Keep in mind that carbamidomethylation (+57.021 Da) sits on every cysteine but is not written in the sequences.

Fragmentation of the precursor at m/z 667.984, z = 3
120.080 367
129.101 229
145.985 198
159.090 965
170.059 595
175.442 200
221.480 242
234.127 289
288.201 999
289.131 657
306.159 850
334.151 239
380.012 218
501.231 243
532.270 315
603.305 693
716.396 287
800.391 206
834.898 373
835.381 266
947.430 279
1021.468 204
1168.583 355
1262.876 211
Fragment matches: 288.201 = y2, 532.270 = y4, 603.305 = y5, 716.396 = y6, 1168.583 = y10, 834.898 = y15(2+), 334.151 = b2, 947.430 = y8-NH3, 306.159 = a2, 120.080 = Imm-F, 159.090 = Imm-W
Putative peptide: WFADDKAFGTM[+15.9949]LAEDIR
Assignment confidence: 90%
Modifications: oxidation on M11 | Molecular formula: C90H132N22O28S | Monoisotopic mass: 2000.9302 Da | Backbone bonds with an ion: 6 of 16 | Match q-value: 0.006 | Neutral mass: 2000.930 Da | Order not fixed by the main ion series: W1-F2, A3-A7, F8-M11, E14-D15, I16-R17

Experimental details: The enzyme used for digestion was trypsin. Which instrument and fragmentation? Orbitrap Exploris 480 and HCD.